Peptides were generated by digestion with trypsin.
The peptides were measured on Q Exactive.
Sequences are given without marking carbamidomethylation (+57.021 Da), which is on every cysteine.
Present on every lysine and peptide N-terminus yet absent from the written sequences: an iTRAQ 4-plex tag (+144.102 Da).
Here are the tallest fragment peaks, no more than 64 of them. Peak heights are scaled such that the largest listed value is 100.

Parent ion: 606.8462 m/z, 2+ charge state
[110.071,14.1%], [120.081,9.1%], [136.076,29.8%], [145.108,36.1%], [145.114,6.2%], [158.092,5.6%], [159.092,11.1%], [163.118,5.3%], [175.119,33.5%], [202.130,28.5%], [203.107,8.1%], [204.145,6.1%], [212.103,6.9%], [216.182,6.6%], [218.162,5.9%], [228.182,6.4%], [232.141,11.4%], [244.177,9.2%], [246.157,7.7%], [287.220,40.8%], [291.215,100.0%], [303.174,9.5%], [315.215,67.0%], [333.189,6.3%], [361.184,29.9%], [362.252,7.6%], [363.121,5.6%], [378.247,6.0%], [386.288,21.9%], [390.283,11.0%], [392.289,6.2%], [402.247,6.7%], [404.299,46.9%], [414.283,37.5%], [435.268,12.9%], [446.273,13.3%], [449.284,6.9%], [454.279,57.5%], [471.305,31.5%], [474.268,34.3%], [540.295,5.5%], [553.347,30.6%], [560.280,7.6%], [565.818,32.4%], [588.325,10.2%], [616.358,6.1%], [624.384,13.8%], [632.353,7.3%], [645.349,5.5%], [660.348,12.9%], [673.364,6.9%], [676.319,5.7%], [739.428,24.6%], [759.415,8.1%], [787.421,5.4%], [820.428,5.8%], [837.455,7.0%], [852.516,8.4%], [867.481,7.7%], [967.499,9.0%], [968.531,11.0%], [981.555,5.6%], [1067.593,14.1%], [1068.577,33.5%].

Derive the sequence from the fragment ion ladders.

The precursor, m/z 606.8462 with charge state 2+, has neutral mass 1211.678 Da.

We read the y series from the C-terminus, starting from water plus a proton (19.018):
y1 291.215: +272.197 = K(+144.10)
y2 454.279: +163.064 = Y
y3 553.347: +99.068 = V
y4 739.428: +186.081 = W
y5 852.516: +113.088 = L/I
y6 981.555: +129.039 = E
MH+ - last y ion: 231.13 = S with the terminal +144.10

We read the b series from the N-terminus, starting from a proton (1.007):
b1 232.141: +231.134 = S with the terminal +144.10
b2 361.184: +129.043 = E
b3 474.268: +113.084 = L/I
b4 660.348: +186.080 = W
b5 759.415: +99.067 = V
From the final b ion to the full peptide (MH+, water subtracted): 435.26 = a gap (could be K(+144.10) + Y, in either order)

Spectrum assigned to SELWVYK (calc. 1211.679 Da). Note that the steps do not separate L from I.

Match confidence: 99%
Peak annotations:
  291.22 y1
  454.28 y2
  553.35 y3
  739.43 y4
  852.52 y5
  981.56 y6
  232.14 b1
  361.18 b2
  474.27 b3
  660.35 b4
  759.42 b5
  204.15 a1
  333.19 a2
  446.27 a3
  632.35 a4
  136.08 immonium Y
  159.09 immonium W
  145.11 intact tag